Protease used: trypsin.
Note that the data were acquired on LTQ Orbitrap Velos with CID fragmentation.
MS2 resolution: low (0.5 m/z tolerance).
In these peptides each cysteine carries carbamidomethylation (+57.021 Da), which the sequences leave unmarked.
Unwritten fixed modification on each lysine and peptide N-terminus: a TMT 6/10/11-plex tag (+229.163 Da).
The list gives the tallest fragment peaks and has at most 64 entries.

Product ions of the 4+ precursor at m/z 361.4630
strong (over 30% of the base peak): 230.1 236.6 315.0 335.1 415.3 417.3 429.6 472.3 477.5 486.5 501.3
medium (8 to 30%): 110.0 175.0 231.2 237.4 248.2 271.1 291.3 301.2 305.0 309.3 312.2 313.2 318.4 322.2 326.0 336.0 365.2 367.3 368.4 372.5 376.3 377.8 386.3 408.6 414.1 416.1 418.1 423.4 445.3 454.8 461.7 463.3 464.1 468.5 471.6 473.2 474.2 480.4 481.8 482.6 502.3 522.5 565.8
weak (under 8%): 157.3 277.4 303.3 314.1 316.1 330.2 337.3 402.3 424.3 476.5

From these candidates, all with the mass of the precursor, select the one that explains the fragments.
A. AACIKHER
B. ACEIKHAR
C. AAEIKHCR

C, AAEIKHCR. Compare the matched b and y ions: 6 for A, 3 for B and 13 for C.

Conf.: 0.99
Peak assignments: 486.5 [b5++]; 472.3 [y3]; 501.3 [b3]; 415.3 [y4++]; 236.6 [y3++]; 335.1 [y2]; 315.0 [y5+++]; 477.5 [b5-H2O++]; 473.2 [y3 iso1]; 502.3 [b3 iso1]; 175.0 [y1]; 301.2 [b1]; 110.0 [immonium H]; 277.4 [y4+++]